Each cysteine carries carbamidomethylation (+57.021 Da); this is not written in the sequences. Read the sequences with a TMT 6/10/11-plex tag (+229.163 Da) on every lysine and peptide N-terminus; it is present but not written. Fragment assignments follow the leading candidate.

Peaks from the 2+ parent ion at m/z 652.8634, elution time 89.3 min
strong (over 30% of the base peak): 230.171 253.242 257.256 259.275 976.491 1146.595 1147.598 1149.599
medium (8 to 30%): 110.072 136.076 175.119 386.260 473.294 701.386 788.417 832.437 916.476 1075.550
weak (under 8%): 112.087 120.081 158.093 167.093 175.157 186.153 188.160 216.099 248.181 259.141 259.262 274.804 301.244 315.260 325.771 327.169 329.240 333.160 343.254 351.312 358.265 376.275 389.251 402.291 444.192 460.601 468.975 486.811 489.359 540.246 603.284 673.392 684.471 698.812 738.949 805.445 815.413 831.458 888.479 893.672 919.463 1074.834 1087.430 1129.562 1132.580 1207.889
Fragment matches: 112.087 [imm(R-NH3)], 158.093 [y1-NH3], 175.119 [y1], 230.171 [whole tag], 259.141 [y2-NH3], 301.244 [a1], 329.240 [b1], 358.265 [a2], 386.260 [b2], 389.251 [y3], 444.192 [int PMSQ], 473.294 [b3], 673.392 [a5], 701.386 [b5], 788.417 [b6], 815.413 [y7-NH3], 832.437 [y7], 888.479 [a7], 916.476 [b7], 919.463 [y8], 976.491 [y9]
Proposed peptides:
* VGSPMSQITR (prob. 0.99)
PTMs: only the fixed ones; Molecular formula: C52[13C]4H98N15[15N]O17S; Error: +0.1 ppm; Backbone bonds with an ion: 7 of 9; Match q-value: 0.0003; Source protein: Acylphosphatase (MGAL_10B006943, A0A8B6DM29); Precursor neutral mass: 1303.712 Da; Order not fixed by the main ion series: P4-M5, I8-T9

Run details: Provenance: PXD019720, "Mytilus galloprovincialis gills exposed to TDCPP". Sample from Mytilus galloprovincialis. Sample details: run type: fraction series; material: gills; mixed conditions: control, solvent control (acetone) and TDCPP 10 µg/L at 7 and 28 days; extract: high pH reversed-phase peptide fraction; fraction: fraction 6. The enzyme used for digestion was trypsin. Measured on LTQ Orbitrap Elite.